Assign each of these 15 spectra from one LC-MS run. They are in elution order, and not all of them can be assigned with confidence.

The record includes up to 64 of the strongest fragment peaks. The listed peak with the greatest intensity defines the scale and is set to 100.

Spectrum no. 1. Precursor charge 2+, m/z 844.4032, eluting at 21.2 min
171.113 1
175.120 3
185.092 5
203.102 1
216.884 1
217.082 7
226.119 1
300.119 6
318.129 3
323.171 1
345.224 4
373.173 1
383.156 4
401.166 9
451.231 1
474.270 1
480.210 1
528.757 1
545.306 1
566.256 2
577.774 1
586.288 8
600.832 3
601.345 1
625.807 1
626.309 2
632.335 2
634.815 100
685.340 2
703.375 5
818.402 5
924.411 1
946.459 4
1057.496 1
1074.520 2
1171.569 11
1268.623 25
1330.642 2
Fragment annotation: -
Call: no peptide assigned

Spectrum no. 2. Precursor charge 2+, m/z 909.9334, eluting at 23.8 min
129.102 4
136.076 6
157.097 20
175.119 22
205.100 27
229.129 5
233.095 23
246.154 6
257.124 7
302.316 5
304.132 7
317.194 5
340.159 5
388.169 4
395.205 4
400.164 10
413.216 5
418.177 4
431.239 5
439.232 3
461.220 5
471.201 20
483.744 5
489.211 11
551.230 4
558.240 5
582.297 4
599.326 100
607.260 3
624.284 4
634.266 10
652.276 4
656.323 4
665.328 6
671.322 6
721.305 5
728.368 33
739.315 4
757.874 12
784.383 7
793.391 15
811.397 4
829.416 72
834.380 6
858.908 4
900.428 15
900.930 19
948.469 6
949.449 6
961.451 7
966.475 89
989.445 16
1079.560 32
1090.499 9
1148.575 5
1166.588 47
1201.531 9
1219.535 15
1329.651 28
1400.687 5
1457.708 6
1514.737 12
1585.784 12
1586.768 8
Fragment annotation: 136.076 Imm-Y, 175.119 y1, 205.100 a2, 229.129 y2-NH3, 233.095 b2, 246.154 y2, 257.124 int ANA, 304.132 b3, 317.194 y3, 400.164 b5-H2O, 418.177 b5, 431.239 y4, 439.232 int SLHT, 461.220 a6, 471.201 b6-H2O, 483.744 y9++, 489.211 b6, 582.297 y6-NH3, 599.326 y6, 624.284 a7, 634.266 b7-H2O, 652.276 b7, 656.323 y12-H2O++, 665.328 y12++, 721.305 b8-H2O, 728.368 y7, 739.315 b8, 757.874 y15++, 784.383 y16-H2O++, 793.391 y16++, 811.397 y8-H2O, 829.416 y8, 834.380 b9-H2O, 858.908 y17++, 900.428 precursor-H2O++, 900.930 precursor-NH3++, 948.469 y9-H2O, 949.449 y9-NH3, 961.451 a10, 966.475 y9, 989.445 b10, 1079.560 y10, 1090.499 b11, 1148.575 y11-H2O, 1166.588 y11, 1201.531 b12-H2O, 1219.535 b12, 1329.651 y12, 1400.687 y13, 1457.708 y14, 1514.737 y15, 1585.784 y16
Call: TMAGGAYSLHTEPANAAR as its M+1 isotope 0.99
Matched intensity: 92%
Protein: LSU ribosomal protein L37AE (QR46_1994, A0A132NVC1)

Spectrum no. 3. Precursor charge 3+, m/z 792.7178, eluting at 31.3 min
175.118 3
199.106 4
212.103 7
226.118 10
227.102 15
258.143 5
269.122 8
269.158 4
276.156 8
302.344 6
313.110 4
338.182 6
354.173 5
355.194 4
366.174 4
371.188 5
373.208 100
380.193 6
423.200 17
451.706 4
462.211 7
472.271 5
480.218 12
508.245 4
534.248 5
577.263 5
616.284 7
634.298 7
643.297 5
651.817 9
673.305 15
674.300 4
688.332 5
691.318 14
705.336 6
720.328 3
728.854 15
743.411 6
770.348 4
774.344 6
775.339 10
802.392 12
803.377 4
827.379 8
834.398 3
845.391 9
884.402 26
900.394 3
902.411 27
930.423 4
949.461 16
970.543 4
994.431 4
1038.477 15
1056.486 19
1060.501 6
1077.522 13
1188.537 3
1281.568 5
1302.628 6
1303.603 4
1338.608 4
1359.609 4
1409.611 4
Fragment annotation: -
Call: unknown

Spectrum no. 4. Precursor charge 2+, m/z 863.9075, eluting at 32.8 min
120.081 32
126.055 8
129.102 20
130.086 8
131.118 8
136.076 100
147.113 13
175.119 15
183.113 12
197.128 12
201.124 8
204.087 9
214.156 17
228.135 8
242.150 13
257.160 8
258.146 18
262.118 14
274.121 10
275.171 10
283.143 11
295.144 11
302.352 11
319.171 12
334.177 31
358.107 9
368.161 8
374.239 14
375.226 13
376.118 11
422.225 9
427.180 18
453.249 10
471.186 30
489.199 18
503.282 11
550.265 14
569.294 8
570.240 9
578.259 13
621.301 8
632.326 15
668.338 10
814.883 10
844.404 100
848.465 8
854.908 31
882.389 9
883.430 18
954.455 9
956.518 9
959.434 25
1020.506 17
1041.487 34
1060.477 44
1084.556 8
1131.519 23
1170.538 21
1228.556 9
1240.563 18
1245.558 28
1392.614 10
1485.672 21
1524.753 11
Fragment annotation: 120.081 Imm-F, 129.102 y1-H2O, 130.086 y1-NH3, 136.076 Imm-Y, 147.113 y1, 228.135 int VQ, 257.160 y2-H2O, 258.146 y2-NH3, 262.118 int FN, 275.171 y2, 334.177 b3, 368.161 int GYF, 374.239 y3, 503.282 y4, 570.240 int PDEEV, 578.259 b5-NH3, 632.326 y5, 844.404 y7, 959.434 y8, 1060.477 y9, 1131.519 y10, 1245.558 y11
Call: IGYFNATDPDEEVQK as its M+1 isotope 0.99
Matched intensity: 50%

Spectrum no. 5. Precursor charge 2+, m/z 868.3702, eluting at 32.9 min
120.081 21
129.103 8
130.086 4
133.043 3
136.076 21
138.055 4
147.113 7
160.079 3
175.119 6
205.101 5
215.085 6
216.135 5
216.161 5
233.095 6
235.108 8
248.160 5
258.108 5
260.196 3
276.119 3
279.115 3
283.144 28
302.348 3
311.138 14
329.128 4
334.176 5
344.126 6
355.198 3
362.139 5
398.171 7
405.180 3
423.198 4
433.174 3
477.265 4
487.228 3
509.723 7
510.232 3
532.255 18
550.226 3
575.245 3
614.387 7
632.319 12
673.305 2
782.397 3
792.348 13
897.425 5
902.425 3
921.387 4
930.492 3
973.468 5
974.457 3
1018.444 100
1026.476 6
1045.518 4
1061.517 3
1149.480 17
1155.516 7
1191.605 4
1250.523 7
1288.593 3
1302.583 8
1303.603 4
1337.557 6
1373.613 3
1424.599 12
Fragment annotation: 120.081 Imm-F, 133.043 Imm-C(cam), 136.076 Imm-Y, 175.119 y1, 205.101 int TM-CO, 215.085 int TM-H2O, 233.095 int TM, 258.108 int SST-H2O, 276.119 int SST, 283.144 a2, 311.138 b2, 398.171 b3, 509.723 y8++, 575.245 y9++, 632.319 y5, 792.348 y6, 921.387 y7, 1018.444 y8, 1149.480 y9, 1250.523 y10, 1337.557 y11, 1424.599 y12
Call: FYSSTMPEC[Carbamidomethyl]PSC[Carbamidomethyl]LR as its M+1 isotope 0.99
Matched intensity: 61%
Protein: Uncharacterized protein (QR46_3111, A0A132NS31)

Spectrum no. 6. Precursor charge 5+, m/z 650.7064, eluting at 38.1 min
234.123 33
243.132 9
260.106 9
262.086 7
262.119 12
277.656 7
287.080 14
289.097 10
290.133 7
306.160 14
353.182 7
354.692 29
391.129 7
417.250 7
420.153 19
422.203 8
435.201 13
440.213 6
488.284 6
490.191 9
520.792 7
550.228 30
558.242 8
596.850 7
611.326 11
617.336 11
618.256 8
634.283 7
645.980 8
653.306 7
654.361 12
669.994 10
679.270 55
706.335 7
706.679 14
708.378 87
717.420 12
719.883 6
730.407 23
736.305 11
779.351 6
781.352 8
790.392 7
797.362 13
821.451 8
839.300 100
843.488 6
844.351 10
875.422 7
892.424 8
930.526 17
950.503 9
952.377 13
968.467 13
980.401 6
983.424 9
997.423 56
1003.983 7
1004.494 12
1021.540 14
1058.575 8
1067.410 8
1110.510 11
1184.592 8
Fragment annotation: 277.656 y4++, 287.080 b3-H2O, 354.692 y6++, 417.250 y3, 611.326 y5, 645.980 y17+++, 708.378 y6, 779.351 b8-H2O, 797.362 b8, 821.451 y7, 875.422 y15++, 950.503 y8, 968.467 y17++, 983.424 b9, 1003.983 y18++, 1021.540 y9, 1184.592 y10
Call: GSC[Carbamidomethyl]QGPPIWMQAGEADNKHYAEIPGHIER as its M+1 isotope 0.90
Matched intensity: 27%

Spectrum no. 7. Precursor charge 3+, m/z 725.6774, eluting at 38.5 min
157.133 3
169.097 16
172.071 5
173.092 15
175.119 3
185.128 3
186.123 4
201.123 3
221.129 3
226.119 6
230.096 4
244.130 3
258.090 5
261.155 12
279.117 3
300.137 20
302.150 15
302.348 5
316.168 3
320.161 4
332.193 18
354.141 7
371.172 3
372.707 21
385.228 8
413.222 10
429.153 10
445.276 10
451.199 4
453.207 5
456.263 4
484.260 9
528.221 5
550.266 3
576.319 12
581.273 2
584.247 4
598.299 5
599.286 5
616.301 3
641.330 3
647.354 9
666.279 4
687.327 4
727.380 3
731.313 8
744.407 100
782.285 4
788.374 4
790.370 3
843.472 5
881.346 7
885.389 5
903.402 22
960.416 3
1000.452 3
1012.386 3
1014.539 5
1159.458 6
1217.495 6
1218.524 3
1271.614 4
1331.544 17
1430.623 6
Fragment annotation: 157.133 int IA-CO, 169.097 int PA, 172.071 int GN, 173.092 b2, 185.128 int IA, 230.096 int PC[Carbamidomethyl]-CO, 244.130 y2-NH3, 258.090 int PC[Carbamidomethyl], 261.155 y2, 279.117 int FM, 300.137 int PAM, 302.150 b3-H2O, 316.168 int AMI, 320.161 b3, 332.193 y3, 354.141 int HTD, 372.707 y7++, 413.222 int PAMI, 429.153 int PC[Carbamidomethyl]GN, 445.276 y4, 451.199 b4, 453.207 int VHTD, 484.260 int PAMIA, 528.221 int PC[Carbamidomethyl]GNV, 550.266 b5, 576.319 y5, 598.299 int PAMIAN, 647.354 y6, 666.279 b12++, 687.327 b6, 727.380 y7-NH3, 744.407 y7, 788.374 b7, 843.472 y8, 885.389 b8-H2O, 903.402 b8, 1000.452 b9, 1014.539 y10, 1217.495 b11, 1271.614 y12, 1331.544 b12, 1430.623 b13
Call: ATFMVHTDPC[Carbamidomethyl]GNVPAMIANK as its M+1 isotope 0.99
Matched intensity: 82%

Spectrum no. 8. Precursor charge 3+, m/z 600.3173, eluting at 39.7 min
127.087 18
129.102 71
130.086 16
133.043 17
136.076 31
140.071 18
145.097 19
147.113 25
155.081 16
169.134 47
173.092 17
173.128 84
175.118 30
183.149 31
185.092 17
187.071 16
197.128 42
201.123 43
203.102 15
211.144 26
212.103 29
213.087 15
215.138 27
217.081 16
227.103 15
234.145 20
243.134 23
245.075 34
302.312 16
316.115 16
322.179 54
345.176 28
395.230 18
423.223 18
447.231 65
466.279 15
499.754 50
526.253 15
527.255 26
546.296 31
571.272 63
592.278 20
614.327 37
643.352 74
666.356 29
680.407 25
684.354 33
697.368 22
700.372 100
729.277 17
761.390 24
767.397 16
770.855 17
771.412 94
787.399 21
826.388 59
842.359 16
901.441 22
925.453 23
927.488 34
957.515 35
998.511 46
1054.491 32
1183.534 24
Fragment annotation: 133.043 Imm-C(cam), 175.118 y1, 203.102 a2, 213.087 b2-H2O, 322.179 y6++, 423.223 b4-H2O, 447.231 y4, 546.296 y5, 643.352 y6, 700.372 y7, 771.412 y8
Call: ETPIVGC[Carbamidomethyl]LGVAGPVTNGR as its M+2 isotope 0.90
Matched intensity: 26%

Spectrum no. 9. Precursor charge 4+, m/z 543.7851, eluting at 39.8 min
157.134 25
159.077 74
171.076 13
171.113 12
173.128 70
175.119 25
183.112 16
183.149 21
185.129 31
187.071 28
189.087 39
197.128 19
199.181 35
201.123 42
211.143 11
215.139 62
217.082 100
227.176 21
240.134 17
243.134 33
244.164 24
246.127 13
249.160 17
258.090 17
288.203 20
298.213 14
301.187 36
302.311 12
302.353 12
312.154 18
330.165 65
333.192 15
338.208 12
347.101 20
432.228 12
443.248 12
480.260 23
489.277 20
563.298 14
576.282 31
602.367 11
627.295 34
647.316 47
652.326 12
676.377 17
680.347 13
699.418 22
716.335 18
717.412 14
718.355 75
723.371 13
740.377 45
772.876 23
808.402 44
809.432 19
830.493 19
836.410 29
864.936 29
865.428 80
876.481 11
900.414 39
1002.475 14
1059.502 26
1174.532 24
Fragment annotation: 173.128 a2, 183.112 b2-H2O, 201.123 b2, 244.164 y2, 298.213 int ILA, 301.187 y3, 312.154 b3-H2O, 330.165 b3, 432.228 y4, 443.248 b4, 576.282 y6, 647.316 y7, 716.335 y14++, 718.355 y8, 772.876 y15++, 808.402 y16++, 864.936 y17++, 865.428 y9, 1002.475 y10, 1059.502 y11, 1174.532 y12
Call: LSEILALEKDGHFAAGSMGPK as its M+1 isotope 0.99
Matched intensity: 41%
Protein: Carbamate kinase (QR46_2054, A0A132NV88)

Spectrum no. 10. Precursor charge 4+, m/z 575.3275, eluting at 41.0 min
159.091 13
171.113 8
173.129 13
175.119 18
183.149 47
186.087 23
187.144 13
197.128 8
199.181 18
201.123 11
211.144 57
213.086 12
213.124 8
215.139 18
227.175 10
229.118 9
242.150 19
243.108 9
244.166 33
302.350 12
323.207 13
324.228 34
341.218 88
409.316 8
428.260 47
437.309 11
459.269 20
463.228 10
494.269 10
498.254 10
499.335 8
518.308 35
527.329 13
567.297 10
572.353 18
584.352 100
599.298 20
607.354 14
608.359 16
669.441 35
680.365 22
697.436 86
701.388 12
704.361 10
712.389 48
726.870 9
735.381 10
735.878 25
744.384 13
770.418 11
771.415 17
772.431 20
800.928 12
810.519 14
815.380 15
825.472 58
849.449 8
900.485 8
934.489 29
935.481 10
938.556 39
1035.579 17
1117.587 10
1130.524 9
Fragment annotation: 171.113 y3++, 244.166 y2, 323.207 y3-H2O, 341.218 y3, 428.260 b4, 499.335 a5, 527.329 b5, 584.352 b6, 669.441 a7, 680.365 y11++, 697.436 b7, 735.381 y12-H2O++, 735.878 y12-NH3++, 744.384 y12++, 800.928 y13++, 810.519 b8, 1117.587 y9
Call: RTVAVGIIQEIDKEEFKPPK as its M+1 isotope 0.90
Matched intensity: 39%

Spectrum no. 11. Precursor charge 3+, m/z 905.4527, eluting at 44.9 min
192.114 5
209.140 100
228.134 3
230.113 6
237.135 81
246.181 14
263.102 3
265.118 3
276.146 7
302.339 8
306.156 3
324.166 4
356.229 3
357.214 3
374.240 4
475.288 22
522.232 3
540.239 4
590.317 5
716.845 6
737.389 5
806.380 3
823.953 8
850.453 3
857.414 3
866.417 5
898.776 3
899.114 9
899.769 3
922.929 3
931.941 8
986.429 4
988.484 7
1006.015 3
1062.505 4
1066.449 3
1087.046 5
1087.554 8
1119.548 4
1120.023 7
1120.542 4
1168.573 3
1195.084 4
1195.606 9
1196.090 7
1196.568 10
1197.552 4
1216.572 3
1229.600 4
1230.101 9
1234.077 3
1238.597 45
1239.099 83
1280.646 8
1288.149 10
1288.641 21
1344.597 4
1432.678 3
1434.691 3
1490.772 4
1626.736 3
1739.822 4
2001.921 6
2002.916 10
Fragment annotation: 209.140 a2, 228.134 int QV, 230.113 int TQ, 237.135 b2, 246.181 y2, 263.102 int FD, 265.118 int YT, 306.156 b3-H2O, 324.166 b3, 356.229 y3-H2O, 357.214 y3-NH3, 374.240 y3, 475.288 y4, 522.232 b5-H2O, 540.239 b5, 590.317 y5, 716.845 b12++, 737.389 y6, 823.953 y14++, 850.453 y7, 857.414 b15-H2O++, 866.417 b15++, 898.776 precursor-H2O+++, 899.114 precursor-NH3+++, 922.929 b16-H2O++, 931.941 b16++, 988.484 b17++, 1066.449 b9, 1087.046 y18++, 1087.554 y18++ 13C, 1119.548 b19++, 1195.084 y20++, 1229.600 y21-H2O++, 1230.101 y21-NH3++, 1234.077 b21++, 1238.597 y21++, 1239.099 y21++ 13C, 1280.646 y11, 1288.149 y22++, 1288.641 y22++ 13C, 1432.678 b12, 1490.772 y13
Call: HVSSEYTFDRPIPTTMIFDTQVK as its M+2 isotope 0.99
Matched intensity: 83%

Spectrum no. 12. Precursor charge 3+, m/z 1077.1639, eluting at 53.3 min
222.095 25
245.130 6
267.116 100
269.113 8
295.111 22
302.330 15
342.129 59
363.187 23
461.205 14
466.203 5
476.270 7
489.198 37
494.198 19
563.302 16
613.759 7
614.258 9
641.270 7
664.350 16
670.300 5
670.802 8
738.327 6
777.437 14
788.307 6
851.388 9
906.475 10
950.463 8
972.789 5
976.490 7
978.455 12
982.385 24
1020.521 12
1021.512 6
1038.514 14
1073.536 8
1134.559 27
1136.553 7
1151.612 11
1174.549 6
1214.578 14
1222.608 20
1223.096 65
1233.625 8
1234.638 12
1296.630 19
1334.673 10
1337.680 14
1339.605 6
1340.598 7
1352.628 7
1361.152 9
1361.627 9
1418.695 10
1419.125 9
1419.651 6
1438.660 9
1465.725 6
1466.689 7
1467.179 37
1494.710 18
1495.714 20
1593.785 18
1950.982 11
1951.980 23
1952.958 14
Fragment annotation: 267.116 a2, 295.111 b2, 342.129 int PDE, 363.187 y3, 461.205 int EFPS, 476.270 y4, 489.198 int PDEF, 494.198 int PSDGH, 563.302 y5, 664.350 y6, 777.437 y7, 906.475 y8, 1020.521 y9, 1134.559 y10, 1222.608 y22++, 1233.625 y11, 1234.638 y11 13C, 1334.673 y12, 1466.689 y26++, 1467.179 b26-H2O++, 1494.710 y13, 1495.714 y13 13C, 1593.785 y14, 1950.982 y17, 1951.980 y17 13C
Call: MYPDEFPSDGHPFIVC[Carbamidomethyl]TVNNELTSLSEK as its M+3 isotope 0.99
Matched intensity: 57%

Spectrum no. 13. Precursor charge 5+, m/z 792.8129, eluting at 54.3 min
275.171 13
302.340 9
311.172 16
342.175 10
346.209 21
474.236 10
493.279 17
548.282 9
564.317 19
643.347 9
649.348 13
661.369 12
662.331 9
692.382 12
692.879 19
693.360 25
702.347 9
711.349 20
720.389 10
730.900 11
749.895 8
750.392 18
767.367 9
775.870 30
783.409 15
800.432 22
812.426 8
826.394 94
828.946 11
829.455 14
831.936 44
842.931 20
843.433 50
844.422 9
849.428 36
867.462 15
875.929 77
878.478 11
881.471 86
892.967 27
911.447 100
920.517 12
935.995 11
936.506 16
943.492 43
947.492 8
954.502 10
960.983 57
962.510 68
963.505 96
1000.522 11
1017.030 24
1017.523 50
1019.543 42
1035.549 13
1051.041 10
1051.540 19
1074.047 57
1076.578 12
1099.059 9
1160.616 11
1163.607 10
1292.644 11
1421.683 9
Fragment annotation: 275.171 y2, 311.172 int PNV, 346.209 y3, 474.236 int YPNV, 493.279 y4, 548.282 int PHLAE, 564.317 y5, 649.348 b6, 661.369 int PHLAEL, 693.360 y6, 702.347 y12-H2O++, 711.349 y12++, 720.389 b7, 775.870 y13++, 826.394 y14++, 831.936 b15++, 849.428 b8, 875.929 y15++, 881.471 b16++, 911.447 y16++, 920.517 y8, 960.983 y17++, 962.510 b9, 1017.523 y18++, 1019.543 b18++, 1035.549 y9, 1099.059 y19++, 1160.616 b11, 1163.607 y10, 1292.644 y11, 1421.683 y12
Call: GMIPHLAELPTKYPNVYLVAVTEEEQDKVEAFAQK as its M+2 isotope 0.99
Matched intensity: 60%

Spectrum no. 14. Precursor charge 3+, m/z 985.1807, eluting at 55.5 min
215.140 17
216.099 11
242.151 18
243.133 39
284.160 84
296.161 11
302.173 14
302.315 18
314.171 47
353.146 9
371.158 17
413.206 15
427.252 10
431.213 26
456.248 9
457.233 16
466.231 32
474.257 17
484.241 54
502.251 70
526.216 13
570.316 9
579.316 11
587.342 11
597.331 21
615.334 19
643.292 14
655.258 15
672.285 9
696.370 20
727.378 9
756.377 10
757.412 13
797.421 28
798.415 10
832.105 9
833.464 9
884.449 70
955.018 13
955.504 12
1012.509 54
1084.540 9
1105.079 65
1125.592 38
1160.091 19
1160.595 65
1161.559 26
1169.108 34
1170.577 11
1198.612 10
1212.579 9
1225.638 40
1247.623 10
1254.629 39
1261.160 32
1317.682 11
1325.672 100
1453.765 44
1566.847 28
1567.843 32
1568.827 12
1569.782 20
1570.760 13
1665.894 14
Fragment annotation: 215.140 int TI, 216.099 int QS, 242.151 int IQ, 243.133 int IE, 284.160 b3-H2O, 296.161 int IEA-H2O, 302.173 b3, 314.171 int IEA, 413.206 b4-H2O, 427.252 int IEAI, 431.213 b4, 457.233 int DLEV, 474.257 a5, 484.241 b5-H2O, 502.251 b5, 587.342 a6, 597.331 b6-H2O, 615.334 b6, 696.370 y6, 727.378 y13++, 797.421 y7, 833.464 y15++, 884.449 y8, 955.504 y26+++, 1012.509 y9, 1105.079 y20++, 1125.592 y10, 1160.091 y21-H2O++, 1160.595 y21-NH3++, 1169.108 y21++, 1225.638 y22++, 1254.629 y11, 1261.160 y23++, 1325.672 y12, 1453.765 y13, 1566.847 y14, 1567.843 y14 13C, 1665.894 y15
Call: STIEAIQGEDLEVLKAELQSTGSYTLR as its M+2 isotope 0.99
Matched intensity: 79%

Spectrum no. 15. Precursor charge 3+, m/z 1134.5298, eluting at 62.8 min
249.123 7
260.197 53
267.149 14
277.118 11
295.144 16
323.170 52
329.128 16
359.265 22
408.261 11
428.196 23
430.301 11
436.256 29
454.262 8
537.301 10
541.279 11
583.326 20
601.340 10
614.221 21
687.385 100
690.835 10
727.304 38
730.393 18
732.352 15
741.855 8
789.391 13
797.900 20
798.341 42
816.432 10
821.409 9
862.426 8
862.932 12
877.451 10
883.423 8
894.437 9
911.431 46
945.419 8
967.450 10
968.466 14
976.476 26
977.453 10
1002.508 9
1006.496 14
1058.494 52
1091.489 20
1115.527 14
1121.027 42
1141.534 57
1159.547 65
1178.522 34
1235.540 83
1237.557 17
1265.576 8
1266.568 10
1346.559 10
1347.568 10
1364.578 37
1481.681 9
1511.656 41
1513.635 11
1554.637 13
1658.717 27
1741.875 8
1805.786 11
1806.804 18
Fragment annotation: 249.123 int FT, 260.197 y2, 267.149 int FF-CO, 277.118 int FE, 295.144 int FF, 323.170 int PPQ, 329.128 int PC[Carbamidomethyl]A, 359.265 y3, 428.196 int PC[Carbamidomethyl]AV, 430.301 y4, 436.256 int PPQL, 541.279 int PC[Carbamidomethyl]AVL, 583.326 int PPQLF, 614.221 b5, 687.385 y6, 727.304 b6, 730.393 int PPQLFF, 732.352 b13-H2O++, 789.391 b14-NH3++, 797.900 b14++, 798.341 b7, 816.432 y7, 862.426 b15-H2O++, 862.932 b15-NH3++, 911.431 b8, 976.476 y8, 1058.494 b9, 1091.489 y9, 1121.027 y19++, 1141.534 b10-H2O, 1159.547 b10, 1178.522 y10, 1235.540 y11, 1346.559 y12-H2O, 1347.568 y12-NH3, 1364.578 y12, 1481.681 b13, 1511.656 y13, 1658.717 y14, 1741.875 b15, 1805.786 y15, 1806.804 y15 13C
Call: MSEEHIALFTPPQLFFFEGSDC[Carbamidomethyl]EPC[Carbamidomethyl]AVLK as its M+2 isotope 0.99
Matched intensity: 84%
Protein: Thioredoxin domain-containing protein (QR46_0085, A0A132P0U6)

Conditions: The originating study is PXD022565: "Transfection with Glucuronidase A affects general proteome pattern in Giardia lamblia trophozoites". Sample origin: Giardia duodenalis assemblage B. The study tests how stable transfection with a plasmid expressing a foreign gene (E. coli glucuronidase A, GusA, with a puromycin resistance marker) changes the whole proteome of Giardia lamblia WBC6 trophozoites. Untransfected and GusA-transfected trophozoites were compared by label-free shotgun proteomics with three biological replicates each and three repeat injections. Trophozoite pellets lysed in 8 M urea, reduced, alkylated, acetone precipitated, trypsin digested; 500 ng injected in triplicate on EASY-nLC 1000 C18 60 min gradient, Q Exactive HF, top-15 data-dependent acquisition. Digestion protease: trypsin. The peptide ions were fragmented by HCD; the mass spectrometer was Q Exactive HF.